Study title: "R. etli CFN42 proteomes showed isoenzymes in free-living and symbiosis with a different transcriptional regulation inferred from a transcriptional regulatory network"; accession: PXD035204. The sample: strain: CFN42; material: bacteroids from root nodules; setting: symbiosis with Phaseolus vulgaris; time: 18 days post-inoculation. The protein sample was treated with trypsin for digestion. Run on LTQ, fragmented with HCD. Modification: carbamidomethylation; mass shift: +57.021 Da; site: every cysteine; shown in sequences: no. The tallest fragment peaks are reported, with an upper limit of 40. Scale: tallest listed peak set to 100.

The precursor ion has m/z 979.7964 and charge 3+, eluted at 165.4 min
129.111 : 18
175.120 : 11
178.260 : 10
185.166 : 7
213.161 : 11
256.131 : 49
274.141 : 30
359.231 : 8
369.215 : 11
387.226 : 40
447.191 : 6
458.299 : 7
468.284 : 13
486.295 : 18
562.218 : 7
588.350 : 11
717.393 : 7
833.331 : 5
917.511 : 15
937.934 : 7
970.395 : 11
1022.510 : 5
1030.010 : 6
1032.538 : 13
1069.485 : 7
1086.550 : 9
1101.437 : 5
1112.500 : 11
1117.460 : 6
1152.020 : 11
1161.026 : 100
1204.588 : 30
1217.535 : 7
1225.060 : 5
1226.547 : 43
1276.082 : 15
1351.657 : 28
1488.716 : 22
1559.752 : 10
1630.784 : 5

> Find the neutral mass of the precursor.
2936.367 Da, obtained as 3 × (m/z − 1.00728).

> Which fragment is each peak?
175.120 (y1), 185.166 (int VL-CO), 213.161 (int VL), 256.131 (b3-H2O), 274.141 (b3), 359.231 (a4), 369.215 (b4-H2O), 387.226 (b4), 447.191 (int PSFD), 458.299 (a5), 468.284 (b5-H2O), 486.295 (b5), 562.218 (int PSFDD), 588.350 (y5), 717.393 (y6), 917.511 (y8), 937.934 (y17^2+), 1032.538 (y9), 1112.500 (y20^2+), 1152.020 (y21-H2O^2+), 1161.026 (y21^2+), 1204.588 (y11), 1217.535 (y22-H2O^2+), 1226.547 (y22^2+), 1276.082 (y23^2+), 1351.657 (y12), 1488.716 (y13), 1559.752 (y14), 1630.784 (y15)

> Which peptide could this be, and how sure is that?
SSVLVMPSFDDEAAHFGDDSIEATIQR, 99%

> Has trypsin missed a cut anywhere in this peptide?
There are none.